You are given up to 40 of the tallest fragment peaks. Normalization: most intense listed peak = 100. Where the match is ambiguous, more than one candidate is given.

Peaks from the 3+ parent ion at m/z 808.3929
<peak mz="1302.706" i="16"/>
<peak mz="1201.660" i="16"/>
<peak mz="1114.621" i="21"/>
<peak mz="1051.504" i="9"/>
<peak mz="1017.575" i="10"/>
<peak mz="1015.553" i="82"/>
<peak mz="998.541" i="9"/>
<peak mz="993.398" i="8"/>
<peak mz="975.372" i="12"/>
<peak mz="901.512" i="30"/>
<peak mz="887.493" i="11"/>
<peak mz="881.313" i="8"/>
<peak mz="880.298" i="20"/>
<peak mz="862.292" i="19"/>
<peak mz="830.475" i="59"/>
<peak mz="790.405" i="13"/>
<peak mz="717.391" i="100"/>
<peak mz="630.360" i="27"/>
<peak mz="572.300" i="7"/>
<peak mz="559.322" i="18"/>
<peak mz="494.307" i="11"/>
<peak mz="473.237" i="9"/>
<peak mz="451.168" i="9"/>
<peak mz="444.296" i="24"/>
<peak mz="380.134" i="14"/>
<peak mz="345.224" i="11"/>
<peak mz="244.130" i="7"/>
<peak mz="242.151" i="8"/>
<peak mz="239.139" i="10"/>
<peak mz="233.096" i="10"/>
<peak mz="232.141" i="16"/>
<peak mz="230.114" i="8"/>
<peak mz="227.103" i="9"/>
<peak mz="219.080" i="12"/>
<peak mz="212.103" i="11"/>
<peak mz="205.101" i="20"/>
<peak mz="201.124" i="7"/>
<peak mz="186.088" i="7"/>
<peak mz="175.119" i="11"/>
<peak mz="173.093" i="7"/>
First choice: TMM[+15.9949]AC[+125.0477]GGSIQTSVNALSADVLGR
Certainty: fairly high, 85%
Protein match: T-complex protein 1 subunit eta (CCT7, Q99832); Location: 322-344; Neutral mass: 2422.157 Da
Assignments:
175.119  y1
186.088  int NA
201.124  int SI
205.101  a2
212.103  int QT-H2O
219.080  int M[+15.9949]A
230.114  int QT
232.141  y2
233.096  b2
242.151  int IQ
345.224  y3
380.134  b3
444.296  y4
451.168  b4
559.322  y5
630.360  y6
717.391  y7
830.475  y8
862.292  b8-H2O
880.298  b8
901.512  y9
975.372  b9-H2O
993.398  b9
998.541  y10-NH3
1015.553  y10
1114.621  y11
1201.660  y12
1302.706  y13

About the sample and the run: Taxonomy: Homo sapiens. SILAC HAP1 lysates (RIPA, 500 mM NaCl, sonication) pooled 1:1:1, acetone precipitated, trypsin digested; diGly antibody or TiO2 enrichment, SCX fractionation, StageTips; nanoLC C18 55 cm, DDA top15 HCD on Orbitrap. Conditions of this sample: strain: HAP1; material: cells; dose: 5 µM; time: 4 hours; extract: diGly (ubiquitin remnant) peptide enrichment. Proteolysis: trypsin. MS2 spectra: HCD, acquired on Q Exactive Plus.